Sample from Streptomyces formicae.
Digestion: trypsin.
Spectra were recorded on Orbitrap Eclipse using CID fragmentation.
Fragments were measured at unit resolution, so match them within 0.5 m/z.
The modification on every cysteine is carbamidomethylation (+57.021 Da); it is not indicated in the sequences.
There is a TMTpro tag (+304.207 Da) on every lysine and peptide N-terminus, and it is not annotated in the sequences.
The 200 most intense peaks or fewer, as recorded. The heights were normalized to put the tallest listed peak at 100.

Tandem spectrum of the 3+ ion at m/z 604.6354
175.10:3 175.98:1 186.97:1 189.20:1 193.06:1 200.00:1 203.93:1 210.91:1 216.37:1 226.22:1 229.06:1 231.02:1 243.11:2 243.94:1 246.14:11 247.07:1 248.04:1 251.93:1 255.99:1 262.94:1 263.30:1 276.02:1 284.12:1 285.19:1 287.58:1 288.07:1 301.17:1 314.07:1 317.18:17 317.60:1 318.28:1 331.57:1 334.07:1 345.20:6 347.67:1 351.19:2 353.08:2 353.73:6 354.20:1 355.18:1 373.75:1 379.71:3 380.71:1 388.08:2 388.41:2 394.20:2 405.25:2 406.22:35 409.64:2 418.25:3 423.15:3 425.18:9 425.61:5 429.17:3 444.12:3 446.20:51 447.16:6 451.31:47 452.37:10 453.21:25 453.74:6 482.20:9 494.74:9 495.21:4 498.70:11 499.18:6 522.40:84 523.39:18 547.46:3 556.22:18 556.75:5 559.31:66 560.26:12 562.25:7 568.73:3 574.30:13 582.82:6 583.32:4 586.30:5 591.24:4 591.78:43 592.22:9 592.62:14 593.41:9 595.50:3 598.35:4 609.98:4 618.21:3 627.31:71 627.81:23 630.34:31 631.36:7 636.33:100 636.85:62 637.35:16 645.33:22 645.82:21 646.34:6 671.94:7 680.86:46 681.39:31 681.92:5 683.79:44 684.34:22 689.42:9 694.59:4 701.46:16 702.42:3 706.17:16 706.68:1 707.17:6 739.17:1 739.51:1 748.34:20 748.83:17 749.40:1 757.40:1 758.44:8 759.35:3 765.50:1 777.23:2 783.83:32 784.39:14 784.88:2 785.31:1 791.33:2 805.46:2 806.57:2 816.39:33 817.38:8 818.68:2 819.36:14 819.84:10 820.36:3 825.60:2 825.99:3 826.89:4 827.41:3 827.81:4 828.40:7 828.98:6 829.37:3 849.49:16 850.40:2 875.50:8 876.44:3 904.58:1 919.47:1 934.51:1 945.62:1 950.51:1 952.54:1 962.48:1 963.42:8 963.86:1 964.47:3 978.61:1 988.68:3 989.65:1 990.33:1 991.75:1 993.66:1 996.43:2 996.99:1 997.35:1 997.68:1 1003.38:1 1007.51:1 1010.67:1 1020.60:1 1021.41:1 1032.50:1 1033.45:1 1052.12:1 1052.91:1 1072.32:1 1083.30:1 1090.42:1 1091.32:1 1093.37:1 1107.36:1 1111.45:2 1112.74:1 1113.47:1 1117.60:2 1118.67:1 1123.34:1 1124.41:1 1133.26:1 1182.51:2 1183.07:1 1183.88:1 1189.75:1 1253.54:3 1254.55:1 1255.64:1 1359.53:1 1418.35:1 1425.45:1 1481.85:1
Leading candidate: TPADCFDAALEAAR
Reliability: 0.65
Other possibilities: TPADCFDAAIEAAR [0.30]
Observed mass: 1810.884 Da
Peak annotations for the first candidate: 175.10 -> y1, 246.14 -> y2, 317.18 -> y3, 446.20 -> y4, 559.31 -> y5, 630.34 -> y6, 701.46 -> y7, 816.39 -> y8, 963.42 -> y9, 482.20 -> y9++, 562.25 -> y10++, 406.22 -> b1, 574.30 -> b3, 689.42 -> b4, 849.49 -> b5, 425.18 -> b5++, 996.43 -> b6, 498.70 -> b6++, 1111.45 -> b7, 556.22 -> b7++, 1182.51 -> b8, 591.78 -> b8++, 1253.54 -> b9, 627.31 -> b9++, 683.79 -> b10++, 748.34 -> b11++, 783.83 -> b12++, 819.36 -> b13++, 429.17 -> y4-NH3, 447.16 -> y4 isotope, 560.26 -> y5 isotope, 631.36 -> y6 isotope, 702.42 -> y7 isotope, 817.38 -> y8 isotope, 850.40 -> b5 isotope, 1254.55 -> b9 isotope